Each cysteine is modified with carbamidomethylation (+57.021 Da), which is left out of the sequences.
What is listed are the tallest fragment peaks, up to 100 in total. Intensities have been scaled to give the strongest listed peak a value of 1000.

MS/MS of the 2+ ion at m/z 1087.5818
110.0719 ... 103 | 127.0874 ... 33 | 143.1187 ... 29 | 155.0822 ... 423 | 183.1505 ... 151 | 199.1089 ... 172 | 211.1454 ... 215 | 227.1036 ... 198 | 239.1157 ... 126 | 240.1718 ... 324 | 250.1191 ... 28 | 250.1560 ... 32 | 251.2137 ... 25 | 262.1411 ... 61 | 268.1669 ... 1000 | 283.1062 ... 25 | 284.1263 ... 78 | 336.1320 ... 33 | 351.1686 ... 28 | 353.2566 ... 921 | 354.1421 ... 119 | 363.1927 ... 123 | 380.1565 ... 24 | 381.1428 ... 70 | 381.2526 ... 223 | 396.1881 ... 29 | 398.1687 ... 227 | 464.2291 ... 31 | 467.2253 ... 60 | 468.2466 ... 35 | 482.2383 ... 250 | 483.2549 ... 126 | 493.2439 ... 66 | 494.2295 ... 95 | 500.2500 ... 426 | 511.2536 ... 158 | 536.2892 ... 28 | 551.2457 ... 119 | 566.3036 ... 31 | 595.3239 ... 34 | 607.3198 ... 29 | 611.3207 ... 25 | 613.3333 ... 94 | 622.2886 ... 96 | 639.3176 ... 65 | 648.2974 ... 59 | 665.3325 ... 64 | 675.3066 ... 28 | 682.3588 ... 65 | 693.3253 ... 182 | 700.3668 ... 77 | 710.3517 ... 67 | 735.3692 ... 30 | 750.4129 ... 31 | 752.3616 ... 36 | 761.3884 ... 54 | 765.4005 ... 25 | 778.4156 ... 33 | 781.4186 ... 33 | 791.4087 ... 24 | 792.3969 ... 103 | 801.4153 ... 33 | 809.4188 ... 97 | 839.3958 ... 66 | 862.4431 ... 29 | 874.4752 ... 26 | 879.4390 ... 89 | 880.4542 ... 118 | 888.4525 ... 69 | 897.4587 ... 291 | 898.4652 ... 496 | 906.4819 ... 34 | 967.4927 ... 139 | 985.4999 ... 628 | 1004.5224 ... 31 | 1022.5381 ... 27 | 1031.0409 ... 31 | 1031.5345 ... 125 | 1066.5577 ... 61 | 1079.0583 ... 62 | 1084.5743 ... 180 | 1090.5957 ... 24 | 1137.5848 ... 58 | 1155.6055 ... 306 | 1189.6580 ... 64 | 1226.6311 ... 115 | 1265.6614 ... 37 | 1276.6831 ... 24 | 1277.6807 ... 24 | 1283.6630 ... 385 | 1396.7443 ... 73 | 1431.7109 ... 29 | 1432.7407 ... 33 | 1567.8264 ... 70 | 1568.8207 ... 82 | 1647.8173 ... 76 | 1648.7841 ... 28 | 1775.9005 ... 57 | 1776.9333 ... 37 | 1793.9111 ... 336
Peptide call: LPGIPQ(deam)GNLGAAVSPTSIHTDK (90%); LPGIPQGN(deam)LGAAVSPTSIHTDK (10%)
These differ only in where the modification sits.
Modified residues: deamidation on Q6
Formula: C95H156N26O32
Mass error: +5.1 ppm
Share of listed intensity explained: 81%
Protein match: Transcription factor SOX-5 (SOX5, P35711)
Protein's organism: Homo sapiens
Order not shown by the fragments: P5-Q6, G7-N8, D21-K22
Peak assignments (first sequence): y(2) = 262.14; y(3) = 363.19; y(4) = 500.25; y(5) = 613.33; y(6) = 700.37; y(7) = 801.42; y(8) = 898.47; y(9) = 985.50; y(10) = 1084.57; y(11) = 1155.61; y(12) = 1226.63; y(13) = 1283.66; y(14) = 1396.74; y(16) = 1567.83; y(18) = 1793.91; y(18)^2 = 897.46; y(21)^2 = 1031.04; b(2) = 211.15; b(3) = 268.17; b(4) = 381.25; b(8) = 778.42; b(12) = 1090.60; b(13) = 1189.66; b(14) = 1276.68; b(19)^2 = 906.48; y(4)-18 = 482.24; y(5)-18 = 595.32; y(6)-18 = 682.36; y(8)-18 = 880.45; y(9)-18 = 967.49; y(10)-18 = 1066.56; y(11)-18 = 1137.58; y(13)-18 = 1265.66; y(18)-18 = 1775.90; y(18)-18^2 = 888.45; y(21)-17^2 = 1022.54; b(3)-18 = 250.16; b(8)-17 = 761.39; b(9)-17 = 874.48; a(2) = 183.15; a(3) = 240.17; a(4) = 353.26; a(8) = 750.41; precursor-17^2 = 1079.06; int. PG-28 = 127.09; int. PG = 155.08; int. PT = 199.11; int. PQ(deam) = 227.10; int. HT = 239.12; int. PQ(deam)G = 284.13; int. HTD-18 = 336.13; int. HTD = 354.14; int. PQ(deam)GN = 398.17; int. IHTD = 467.23; int. PQ(deam)GNL = 511.25; int. PTSIH = 536.29; Imm-H = 110.07; b(14) isotope = 1277.68; y(16) isotope = 1568.82

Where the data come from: The sample comes from Homo sapiens. Peptides were produced with trypsin as the protease. Fragment ions were generated by HCD.